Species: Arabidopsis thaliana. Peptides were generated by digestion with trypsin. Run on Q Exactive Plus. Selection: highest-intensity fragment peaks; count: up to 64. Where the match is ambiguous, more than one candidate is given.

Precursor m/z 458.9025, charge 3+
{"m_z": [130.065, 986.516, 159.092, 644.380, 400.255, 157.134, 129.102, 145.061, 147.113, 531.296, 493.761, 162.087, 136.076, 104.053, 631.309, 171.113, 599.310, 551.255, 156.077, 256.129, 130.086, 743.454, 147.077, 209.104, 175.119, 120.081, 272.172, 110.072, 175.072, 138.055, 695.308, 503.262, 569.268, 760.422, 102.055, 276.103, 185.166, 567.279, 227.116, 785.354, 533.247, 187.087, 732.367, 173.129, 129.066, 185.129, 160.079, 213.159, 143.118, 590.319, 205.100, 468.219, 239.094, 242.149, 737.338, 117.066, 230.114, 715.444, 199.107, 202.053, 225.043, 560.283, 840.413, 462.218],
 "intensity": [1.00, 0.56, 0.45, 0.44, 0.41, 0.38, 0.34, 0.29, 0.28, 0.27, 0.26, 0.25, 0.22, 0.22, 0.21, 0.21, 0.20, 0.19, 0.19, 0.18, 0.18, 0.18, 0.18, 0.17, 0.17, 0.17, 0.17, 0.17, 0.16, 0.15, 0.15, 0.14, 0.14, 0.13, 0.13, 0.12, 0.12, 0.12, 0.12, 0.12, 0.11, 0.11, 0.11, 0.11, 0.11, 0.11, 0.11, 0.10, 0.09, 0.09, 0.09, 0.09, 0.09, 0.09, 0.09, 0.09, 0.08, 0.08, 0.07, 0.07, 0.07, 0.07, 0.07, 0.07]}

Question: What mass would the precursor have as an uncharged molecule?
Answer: 1373.686 Da, i.e. (m/z − 1.00728) × 3.

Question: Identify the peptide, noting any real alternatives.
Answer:
1. LGAM(ox)PEGLKDAEK (prob. 0.99)

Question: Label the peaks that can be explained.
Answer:
E immonium	102.055
M immonium	104.053
y1-H2O	129.102
y1-NH3	130.086
a2	143.118
y1	147.113
b2	171.113
b3	242.149
int GAM(ox)	276.103
y4	462.218
y9++	493.761
y10++	567.279
y5	590.319
y12-CH4SO++	599.310
y12++	631.309
y7	760.422
y9	986.516
Looks chimeric with: SSVLMPGVK (2+, m/z 459.26): b2 175.072, y4 400.255, y5 531.296, y6 644.380, y7 743.454